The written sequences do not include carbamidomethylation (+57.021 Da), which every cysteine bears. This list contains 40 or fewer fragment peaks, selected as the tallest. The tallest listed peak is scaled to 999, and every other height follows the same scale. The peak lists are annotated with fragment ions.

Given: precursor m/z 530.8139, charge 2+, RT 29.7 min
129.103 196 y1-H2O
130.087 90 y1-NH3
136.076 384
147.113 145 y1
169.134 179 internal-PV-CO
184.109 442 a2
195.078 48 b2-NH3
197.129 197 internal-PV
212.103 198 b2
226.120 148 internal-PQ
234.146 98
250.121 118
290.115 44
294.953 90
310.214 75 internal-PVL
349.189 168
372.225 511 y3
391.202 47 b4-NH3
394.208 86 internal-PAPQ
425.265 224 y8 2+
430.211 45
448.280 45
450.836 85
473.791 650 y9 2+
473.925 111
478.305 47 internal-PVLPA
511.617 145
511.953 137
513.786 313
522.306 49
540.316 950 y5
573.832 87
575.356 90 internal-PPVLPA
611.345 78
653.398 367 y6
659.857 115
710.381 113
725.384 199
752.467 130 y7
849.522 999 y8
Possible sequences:
* NPPVLPAPQK	high, 99%
Mods: none; Calculated mass: 1059.6077 Da; Error: +5.2 ppm; Protein's organism: Homo sapiens; Order taken from the database: P6-A7, P8-Q9

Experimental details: Organism(s): Homo sapiens. Dissociation method: HCD.